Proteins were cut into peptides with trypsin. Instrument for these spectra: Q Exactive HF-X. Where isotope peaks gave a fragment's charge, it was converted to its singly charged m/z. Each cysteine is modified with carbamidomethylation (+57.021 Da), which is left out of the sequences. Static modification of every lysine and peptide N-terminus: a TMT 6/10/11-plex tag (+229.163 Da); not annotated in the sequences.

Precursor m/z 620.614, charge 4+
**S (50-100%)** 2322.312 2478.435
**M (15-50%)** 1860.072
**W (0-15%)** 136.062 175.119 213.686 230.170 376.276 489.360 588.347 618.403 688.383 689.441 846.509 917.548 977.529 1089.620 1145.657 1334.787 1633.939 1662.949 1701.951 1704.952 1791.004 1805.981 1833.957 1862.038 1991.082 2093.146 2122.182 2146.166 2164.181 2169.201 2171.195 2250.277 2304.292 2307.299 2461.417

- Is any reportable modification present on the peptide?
  Nope.

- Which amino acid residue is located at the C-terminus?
  K, that is, lysine.

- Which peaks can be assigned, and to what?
  b4 = 846.51, tag ion = 230.17, b7 = 1145.66, y7 = 1334.79, b12 = 1991.08, y10 = 1633.94, y1 = 376.28, b10 = 1791.00, y2 = 489.36, y4 = 689.44, y3 = 618.40, b11 = 1862.04, b9 = 1662.95, y6 = 977.53, b5 = 917.55, y12 = 1805.98

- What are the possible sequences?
  SKGDALDKCQAELK (confident, 99%)

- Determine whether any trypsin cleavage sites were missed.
  2 missed: after K2 and K8.

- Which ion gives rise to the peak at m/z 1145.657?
  m/z 1145.657 is labelled b7, which refers to the first 7 residues (SKGDALD), charge 1+.

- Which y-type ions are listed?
  y1, y2, y3, y4, y6, y7, y10 and y12.